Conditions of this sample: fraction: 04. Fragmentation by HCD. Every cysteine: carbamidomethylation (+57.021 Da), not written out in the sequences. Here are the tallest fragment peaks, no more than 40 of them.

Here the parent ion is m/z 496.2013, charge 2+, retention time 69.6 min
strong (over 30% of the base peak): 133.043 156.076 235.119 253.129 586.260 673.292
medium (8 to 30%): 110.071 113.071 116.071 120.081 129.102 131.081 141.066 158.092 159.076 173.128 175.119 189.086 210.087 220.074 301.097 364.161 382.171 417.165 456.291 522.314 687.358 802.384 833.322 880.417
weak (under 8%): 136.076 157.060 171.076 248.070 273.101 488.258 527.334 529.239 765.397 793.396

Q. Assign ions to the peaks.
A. y1 156.076 | y2 253.129 | y3 382.171 | y4 529.239 | y5 586.260 | y6 673.292 | y7 833.322 | y7 2+ 417.165 | b2 159.076 | y2-H2O 235.119 | y3-H2O 364.161 | b2-H2O 141.066 | b3-H2O 301.097 | a2 131.081 | internal CS-CO 220.074 | internal CS 248.070 | imm(H) 110.071 | imm(F) 120.081 | imm(C(cam)) 133.043

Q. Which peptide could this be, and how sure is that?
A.
  GTCSGFEPH | 0.99

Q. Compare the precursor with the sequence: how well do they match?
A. Since the calculated m/z is 496.2005, the error works out to +1.5 ppm.